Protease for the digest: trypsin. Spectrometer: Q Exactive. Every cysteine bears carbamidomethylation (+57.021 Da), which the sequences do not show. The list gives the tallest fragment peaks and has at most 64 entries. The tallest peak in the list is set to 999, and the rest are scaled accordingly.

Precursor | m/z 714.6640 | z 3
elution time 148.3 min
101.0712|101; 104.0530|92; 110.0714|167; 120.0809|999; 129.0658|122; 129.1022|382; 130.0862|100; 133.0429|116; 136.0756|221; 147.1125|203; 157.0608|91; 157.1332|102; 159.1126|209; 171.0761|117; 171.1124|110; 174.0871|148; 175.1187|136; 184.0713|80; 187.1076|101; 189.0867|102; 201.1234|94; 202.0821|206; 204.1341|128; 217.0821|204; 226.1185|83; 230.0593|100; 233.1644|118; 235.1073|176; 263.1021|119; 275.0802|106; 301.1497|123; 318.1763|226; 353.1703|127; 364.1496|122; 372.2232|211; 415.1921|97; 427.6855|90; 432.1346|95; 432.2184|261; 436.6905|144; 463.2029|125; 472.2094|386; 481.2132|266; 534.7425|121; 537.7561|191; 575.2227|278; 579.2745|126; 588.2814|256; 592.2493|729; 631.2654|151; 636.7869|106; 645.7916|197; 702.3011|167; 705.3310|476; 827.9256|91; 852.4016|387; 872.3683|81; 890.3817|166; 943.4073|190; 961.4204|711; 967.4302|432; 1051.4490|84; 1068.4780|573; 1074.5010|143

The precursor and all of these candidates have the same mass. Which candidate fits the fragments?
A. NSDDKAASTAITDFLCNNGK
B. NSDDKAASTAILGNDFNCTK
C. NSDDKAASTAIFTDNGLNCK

Select A (NSDDKAASTAITDFLCNNGK).

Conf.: confident
Marked peaks:
| m/z | ion |
|---|---|
| 120.08 | imm(F) |
| 129.10 | y1-H2O |
| 130.09 | y1-NH3 |
| 133.04 | imm(C(cam)) |
| 147.11 | y1 |
| 171.08 | int. ST-H2O |
| 174.09 | a2 |
| 184.07 | b2-H2O |
| 187.11 | y2-NH3 |
| 189.09 | int. ST |
| 202.08 | b2 |
| 204.13 | y2 |
| 217.08 | int. TD |
| 235.11 | int. DF-CO |
| 263.10 | int. DF |
| 275.08 | int. CN |
| 301.15 | y3-NH3 |
| 318.18 | y3 |
| 353.17 | y6^2 |
| 364.15 | int. TDF |
| 415.19 | y4-NH3 |
| 432.13 | b4 |
| 432.22 | y4 |
| 436.69 | b9-H2O^2 |
| 472.21 | b10-H2O^2 |
| 481.21 | b10^2 |
| 534.74 | y9^2 |
| 537.76 | b11^2 |
| 575.22 | y5-NH3 |
| 579.27 | b12-H2O^2 |
| 588.28 | b12^2 |
| 592.25 | y5 |
| 631.27 | b6 |
| 636.79 | b13-H2O^2 |
| 645.79 | b13^2 |
| 702.30 | b7 |
| 705.33 | y6 |
| 852.40 | y7 |
| 872.37 | b9-H2O |
| 890.38 | b9 |
| 943.41 | b10-H2O |
| 961.42 | b10 |
| 967.43 | y8 |
| 1051.45 | y9-NH3 |
| 1068.48 | y9 |
| 1074.50 | b11 |